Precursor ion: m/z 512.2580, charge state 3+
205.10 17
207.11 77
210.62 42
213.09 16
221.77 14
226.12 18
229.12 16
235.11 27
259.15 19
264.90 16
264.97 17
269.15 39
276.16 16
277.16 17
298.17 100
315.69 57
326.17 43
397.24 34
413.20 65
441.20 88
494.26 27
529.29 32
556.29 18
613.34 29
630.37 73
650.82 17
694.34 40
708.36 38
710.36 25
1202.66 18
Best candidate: FSQDLAQDPTTRR 0.90
Modifications: none; Mass error: -0.9 ppm; Matched intensity: 33%; Cleavages seen: 4 of 12; Order taken from the database: Q3-D4, L5-D8, P9-R13
Assigned peaks:
205.10 17 unassigned
207.11 77 a2+
210.62 42 unassigned
213.09 16 unassigned
221.77 14 unassigned
226.12 18 unassigned
229.12 16 unassigned
235.11 27 b2+
259.15 19 unassigned
264.90 16 unassigned
264.97 17 unassigned
269.15 39 unassigned
276.16 16 unassigned
277.16 17 unassigned
298.17 100 unassigned
315.69 57 y5++
326.17 43 unassigned
397.24 34 unassigned
413.20 65 unassigned
441.20 88 unassigned
494.26 27 unassigned
529.29 32 y9++
556.29 18 unassigned
613.34 29 y5-NH3+
630.37 73 y5+
650.82 17 y11++
694.34 40 y12++
708.36 38 unassigned
710.36 25 unassigned
1202.66 18 unassigned

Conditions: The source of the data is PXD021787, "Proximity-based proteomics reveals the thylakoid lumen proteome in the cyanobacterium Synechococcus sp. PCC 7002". Organisms in this study: Synechococcus sp. and Picosynechococcus sp. PCC 7002. Sample conditions: strain: PCC 7002; material: cells; medium: A+ medium, 37 °C, continuous light; treatment: biotin-phenol 2.5 mM 30 min then H2O2 10 mM 1 min (APEX2 labelling); extract: streptavidin enrichment of biotinylated proteins, on-bead trypsin digest. The protease used was trypsin. Instrument of acquisition: Q Exactive HF-X. These are deconvoluted peaks, so an ion of higher charge, the precursor included, can appear at its 1+ m/z.